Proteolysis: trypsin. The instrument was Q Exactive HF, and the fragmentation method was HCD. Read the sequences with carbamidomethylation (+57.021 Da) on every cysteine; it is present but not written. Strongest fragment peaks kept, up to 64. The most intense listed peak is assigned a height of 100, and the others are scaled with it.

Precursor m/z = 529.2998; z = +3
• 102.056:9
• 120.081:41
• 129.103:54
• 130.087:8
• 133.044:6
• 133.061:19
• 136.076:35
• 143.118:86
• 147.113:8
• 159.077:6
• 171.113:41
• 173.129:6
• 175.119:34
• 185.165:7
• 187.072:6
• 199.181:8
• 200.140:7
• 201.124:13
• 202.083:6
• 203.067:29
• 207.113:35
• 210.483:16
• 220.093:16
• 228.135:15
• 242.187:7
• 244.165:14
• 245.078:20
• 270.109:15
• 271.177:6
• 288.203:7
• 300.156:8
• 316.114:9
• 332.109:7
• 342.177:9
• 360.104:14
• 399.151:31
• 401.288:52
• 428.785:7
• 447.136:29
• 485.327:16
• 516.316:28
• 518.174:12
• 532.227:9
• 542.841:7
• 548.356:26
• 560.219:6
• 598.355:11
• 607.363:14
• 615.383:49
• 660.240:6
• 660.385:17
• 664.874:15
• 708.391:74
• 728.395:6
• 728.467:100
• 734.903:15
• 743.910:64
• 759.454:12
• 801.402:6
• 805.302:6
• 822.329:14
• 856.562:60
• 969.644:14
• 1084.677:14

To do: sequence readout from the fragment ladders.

The precursor at m/z 529.2998, charge 3+, has a neutral mass of 1584.878 Da.

We read the y series from the C-terminus, starting from water plus a proton (19.018):
y1 175.119: +156.101 = R
y2 288.203: +113.084 = L/I
y3 401.288: +113.085 = L/I
y4 516.316: +115.028 = D
y5 615.383: +99.067 = V
y6 728.467: +113.084 = L/I
y7 856.562: +128.095 = K
y8 969.644: +113.082 = L/I
y9 1084.677: +115.033 = D
MH+ minus the last y ion: 501.21 = residues left unassigned

Combined: (501.21 Da)DLKLVDLLR. These steps give only the mass of each gap. L stands for leucine or isoleucine, which have the same mass.

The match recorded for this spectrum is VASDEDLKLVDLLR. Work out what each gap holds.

- VASDE: calculated 501.207, observed 501.21
The peptide's calculated mass is 1584.872 Da.

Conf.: high, 99%
Matched peaks: 728.47 [y6], 143.12 [a2], 708.39 [y12++], 743.91 [y13++], 856.56 [y7], 401.29 [y3], 615.38 [y5], 171.11 [b2], 175.12 [y1], 203.07 [internal SD], 447.14 [internal SDED], 516.32 [y4], 245.08 [internal DE], 485.33 [y8++], 664.87 [y11++], 734.90 [y13-H2O++], 607.36 [y10++], 360.10 [internal DED], 1084.68 [y9], 969.64 [y8], 598.36 [y5-NH3], 102.06 [immonium E], 542.84 [y9++], 242.19 [internal LK], 288.20 [y2], 428.79 [y7++], 332.11 [internal SDE], 271.18 [y2-NH3], 159.08 [internal AS]